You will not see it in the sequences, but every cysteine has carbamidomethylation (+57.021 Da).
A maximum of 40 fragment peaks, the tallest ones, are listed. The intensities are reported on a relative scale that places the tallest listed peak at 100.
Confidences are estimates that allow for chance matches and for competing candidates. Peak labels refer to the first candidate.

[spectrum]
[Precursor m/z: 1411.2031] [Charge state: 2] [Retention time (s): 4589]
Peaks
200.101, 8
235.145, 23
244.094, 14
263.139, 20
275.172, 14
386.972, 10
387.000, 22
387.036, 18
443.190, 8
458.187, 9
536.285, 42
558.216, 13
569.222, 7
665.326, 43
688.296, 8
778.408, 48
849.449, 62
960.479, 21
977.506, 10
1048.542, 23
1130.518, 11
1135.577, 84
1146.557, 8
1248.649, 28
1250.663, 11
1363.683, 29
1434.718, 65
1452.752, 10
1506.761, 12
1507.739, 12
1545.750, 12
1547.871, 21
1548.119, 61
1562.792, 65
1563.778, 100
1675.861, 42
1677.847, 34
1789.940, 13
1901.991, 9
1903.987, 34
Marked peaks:
- 275.172: y2
- 536.285: y4
- 665.326: y5
- 778.408: y6
- 849.449: y7
- 977.506: y8
- 1048.542: y9
- 1135.577: y10
- 1248.649: y11
- 1363.683: y12
- 1434.718: y13
- 1562.792: y15
- 1675.861: y16
- 263.139: b2
- 1146.557: b10
- 960.479: y8-NH3
- 1545.750: y15-NH3
- 688.296: b6-NH3
- 235.145: a2
- 244.094: int(NE)
- 443.190: int(AQNE)
- 458.187: int(NEDV)
Match: YVAQNEDVNLLGAADISAQALENFQK
Confidence in the match: 99%
Calculated mass: 2820.3930 Da
Intensity explained: 63%
Precursor neutral mass: 2820.392 Da

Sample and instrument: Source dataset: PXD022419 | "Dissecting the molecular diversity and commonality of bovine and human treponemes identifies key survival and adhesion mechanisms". Recorded for this sample: organism: Treponema phagedenis; material: cell pellet. Digestion of the proteins employed trypsin. Instrument = Q Exactive.